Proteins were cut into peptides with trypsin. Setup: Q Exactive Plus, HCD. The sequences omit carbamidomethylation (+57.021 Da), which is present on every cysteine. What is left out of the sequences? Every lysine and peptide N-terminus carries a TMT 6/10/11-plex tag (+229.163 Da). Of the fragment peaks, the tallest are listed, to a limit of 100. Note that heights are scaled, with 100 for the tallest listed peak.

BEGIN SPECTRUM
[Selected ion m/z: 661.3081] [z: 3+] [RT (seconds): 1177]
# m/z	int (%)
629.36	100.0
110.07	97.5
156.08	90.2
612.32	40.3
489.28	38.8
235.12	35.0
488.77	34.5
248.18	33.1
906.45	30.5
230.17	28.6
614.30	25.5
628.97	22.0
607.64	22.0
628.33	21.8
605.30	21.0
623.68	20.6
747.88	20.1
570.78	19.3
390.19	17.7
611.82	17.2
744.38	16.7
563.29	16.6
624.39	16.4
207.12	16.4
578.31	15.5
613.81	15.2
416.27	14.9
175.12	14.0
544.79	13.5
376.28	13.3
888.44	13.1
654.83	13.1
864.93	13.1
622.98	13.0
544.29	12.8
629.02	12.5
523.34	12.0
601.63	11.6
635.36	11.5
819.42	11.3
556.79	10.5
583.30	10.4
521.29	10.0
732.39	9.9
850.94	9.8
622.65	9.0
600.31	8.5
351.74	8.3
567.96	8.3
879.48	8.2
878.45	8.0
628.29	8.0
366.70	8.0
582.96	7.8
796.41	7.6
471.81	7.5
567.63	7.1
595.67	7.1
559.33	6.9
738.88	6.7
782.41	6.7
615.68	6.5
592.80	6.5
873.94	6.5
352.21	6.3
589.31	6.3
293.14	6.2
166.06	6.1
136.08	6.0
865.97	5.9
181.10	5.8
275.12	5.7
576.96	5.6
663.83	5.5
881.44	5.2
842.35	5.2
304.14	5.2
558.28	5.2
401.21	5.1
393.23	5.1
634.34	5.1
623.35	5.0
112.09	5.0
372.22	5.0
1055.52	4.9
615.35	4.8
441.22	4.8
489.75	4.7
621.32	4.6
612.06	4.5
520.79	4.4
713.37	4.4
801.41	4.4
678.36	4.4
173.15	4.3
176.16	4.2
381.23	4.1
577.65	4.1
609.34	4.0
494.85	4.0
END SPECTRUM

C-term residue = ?
Residue: histidine (H).

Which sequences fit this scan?
YQGPGSSPHSVVS(ph)PHH
Match confidence: high, 99%

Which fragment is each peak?
  110.07 imm(H)
  136.08 imm(Y)
  156.08 y1
  230.17 intact tag
  275.12 y2-H2O
  293.14 y2
  390.19 y3
  393.23 b1
  441.22 y8-H3PO4^2
  489.75 y9-H3PO4^2
  521.29 b2
  558.28 y5-H3PO4
  570.78 b9^2
  578.31 b3
  605.30 b10-H2O^2
  614.30 b10^2
  654.83 b11-H2O^2
  663.83 b11^2
  713.37 b12^2
  732.39 b5
  744.38 y7-H3PO4
  747.88 b13-H3PO4^2
  796.41 b14-H3PO4^2
  801.41 b6-H2O
  819.42 b6
  842.35 y7
  864.93 b15-H3PO4^2
  878.45 a7
  881.44 y8-H3PO4
  888.44 b7-H2O
  906.45 b7

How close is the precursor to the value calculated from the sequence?
The computed m/z is 661.3088; the error is therefore -1.1 ppm.

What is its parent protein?
PDZ and LIM domain protein 2 (pdlim2, A0A8M3AVD9), residues 349 to 364.

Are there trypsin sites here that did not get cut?
None present.